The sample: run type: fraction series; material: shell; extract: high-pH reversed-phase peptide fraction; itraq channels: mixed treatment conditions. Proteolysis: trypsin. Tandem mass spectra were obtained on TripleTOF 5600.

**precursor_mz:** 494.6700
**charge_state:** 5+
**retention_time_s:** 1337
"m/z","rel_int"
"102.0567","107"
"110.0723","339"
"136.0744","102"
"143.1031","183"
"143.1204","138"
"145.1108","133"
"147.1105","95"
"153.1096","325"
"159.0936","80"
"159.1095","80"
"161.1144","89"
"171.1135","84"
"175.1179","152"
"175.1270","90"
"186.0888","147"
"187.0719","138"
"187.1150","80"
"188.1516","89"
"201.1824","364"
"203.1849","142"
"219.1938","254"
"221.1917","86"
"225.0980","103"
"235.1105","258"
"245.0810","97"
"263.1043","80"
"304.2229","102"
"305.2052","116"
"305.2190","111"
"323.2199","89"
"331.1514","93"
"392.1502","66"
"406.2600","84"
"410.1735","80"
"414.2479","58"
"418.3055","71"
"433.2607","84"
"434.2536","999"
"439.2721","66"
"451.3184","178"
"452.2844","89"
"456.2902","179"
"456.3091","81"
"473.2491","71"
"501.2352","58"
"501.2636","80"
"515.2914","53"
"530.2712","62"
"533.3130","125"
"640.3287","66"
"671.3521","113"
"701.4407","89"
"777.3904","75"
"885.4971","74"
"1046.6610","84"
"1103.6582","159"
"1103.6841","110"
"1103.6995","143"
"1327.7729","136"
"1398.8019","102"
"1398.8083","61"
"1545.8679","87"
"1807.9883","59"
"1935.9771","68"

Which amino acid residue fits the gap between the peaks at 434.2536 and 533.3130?
gap=99.0594; residue=valine (V); residue mass=99.0684

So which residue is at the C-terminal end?
R = arginine.

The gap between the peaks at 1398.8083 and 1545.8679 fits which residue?
The interval measures 147.0596 and matches phenylalanine (F), residue mass 147.0684.

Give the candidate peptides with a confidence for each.
(itraq8)-EVEDFFASHGGTK(itraq8)PIAR
Assignment confidence: 99%

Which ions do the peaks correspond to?
- H immonium, 110.07
- y1, 175.12
- a1, 406.26
- y9(3+), 414.25
- b1, 434.25
- y4-17, 439.27
- y4, 456.29
- b2, 533.31
- b4, 777.39
- y7, 1046.66
- y8, 1103.68
- y10, 1327.77
- y11, 1398.81
- y12, 1545.87
- y14, 1807.99